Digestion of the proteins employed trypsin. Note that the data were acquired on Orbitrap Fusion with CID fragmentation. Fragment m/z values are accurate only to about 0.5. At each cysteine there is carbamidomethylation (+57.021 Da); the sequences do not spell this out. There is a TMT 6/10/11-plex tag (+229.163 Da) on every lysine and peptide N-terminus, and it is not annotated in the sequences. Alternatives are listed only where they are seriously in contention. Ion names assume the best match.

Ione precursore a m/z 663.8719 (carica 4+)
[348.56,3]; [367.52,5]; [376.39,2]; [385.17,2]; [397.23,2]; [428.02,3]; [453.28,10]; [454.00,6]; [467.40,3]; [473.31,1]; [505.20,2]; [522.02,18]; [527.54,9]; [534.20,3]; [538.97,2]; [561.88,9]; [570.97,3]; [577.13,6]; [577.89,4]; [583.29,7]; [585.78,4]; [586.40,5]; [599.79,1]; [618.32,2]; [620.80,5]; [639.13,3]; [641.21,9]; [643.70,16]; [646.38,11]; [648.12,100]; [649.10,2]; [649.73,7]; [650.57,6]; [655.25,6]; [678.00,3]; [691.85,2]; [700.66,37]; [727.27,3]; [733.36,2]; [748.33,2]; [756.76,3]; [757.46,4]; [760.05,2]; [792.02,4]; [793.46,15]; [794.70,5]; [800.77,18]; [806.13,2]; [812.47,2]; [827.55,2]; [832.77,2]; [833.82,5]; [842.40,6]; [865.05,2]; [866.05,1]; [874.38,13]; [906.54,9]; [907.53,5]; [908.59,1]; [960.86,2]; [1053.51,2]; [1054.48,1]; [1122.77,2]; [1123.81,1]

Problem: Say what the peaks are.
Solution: 700.66 (y8^2) | 800.77 (y10^2) | 522.02 (y5^2) | 793.46 (b5) | 874.38 (b13^2 or y11^2) | 646.38 (b4) | 453.28 (y4^2) | 906.54 (b6) | 527.54 (b7^2) | 561.88 (b8-H2O^2) | 907.53 (b6 iso1) | 570.97 (b8^2) | 678.00 (b10^2)

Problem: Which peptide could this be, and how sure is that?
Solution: SLTDFLM(+15.99)SLTQQHGDKK
Certainty: 0.99